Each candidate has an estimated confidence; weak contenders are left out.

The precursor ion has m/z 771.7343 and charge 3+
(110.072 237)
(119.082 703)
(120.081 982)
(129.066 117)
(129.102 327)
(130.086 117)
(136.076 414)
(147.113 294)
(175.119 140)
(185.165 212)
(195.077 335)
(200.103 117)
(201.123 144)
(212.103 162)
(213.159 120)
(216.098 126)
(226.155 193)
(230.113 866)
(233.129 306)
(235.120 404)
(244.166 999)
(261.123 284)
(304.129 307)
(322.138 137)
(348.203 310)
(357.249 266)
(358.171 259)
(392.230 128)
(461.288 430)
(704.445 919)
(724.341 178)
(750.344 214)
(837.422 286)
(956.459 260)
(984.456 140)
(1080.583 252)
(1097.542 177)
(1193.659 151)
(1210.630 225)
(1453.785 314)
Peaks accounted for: 244.166 is y2, 120.081 is imm. F, 704.445 is y6, 230.113 is b2, 461.288 is int(PHII), 136.076 is imm. Y, 235.120 is int(PH), 129.102 is y1-H2O, 1453.785 is y12, 348.203 is int(PHI), 233.129 is int(PY-CO), 147.113 is y1, 261.123 is int(PY), 357.249 is y3, 358.171 is b3, 1080.583 is y9, 110.072 is imm. H, 750.344 is int(PYLNFD), 226.155 is y2-H2O, 212.103 is b2-H2O, 1193.659 is y10, 201.123 is int(SL), 216.098 is int(AGS), 129.066 is int(AG), 200.103 is int(QA), 130.086 is y1-NH3
Interpretation: TQQAGSSLSPYLNFDPHIIPK
P(correct): 90%
Not ruled out: none found
Molecular formula: C105H161N27O32
Precursor mass error: +0.4 ppm
Matched intensity: 73%
Cleavages seen: 9 of 20
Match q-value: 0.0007
Protein match: Mitochondrial import inner membrane translocase subunit Tim23 (LOC118277530, A0A2H1WWZ9)
Species: Spodoptera frugiperda
Neutral mass: 2312.181 Da
Residues the ladder does not order: T1-Q2, A4-S9, P10-Y11, N13-D15, P16-I18

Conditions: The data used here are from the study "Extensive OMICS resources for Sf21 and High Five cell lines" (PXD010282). Species in the dataset: Spodoptera frugiperda and Trichoplusia ni. Recorded for this sample: strain: Sf21; material: cells; extract: tryptic peptides, high pH reversed-phase prefractionated; method: MaxQuant Andromeda peak list, HCD FTMS. The digestion used trypsin. Fragments with a clear isotope pattern were recalculated as singly charged ions.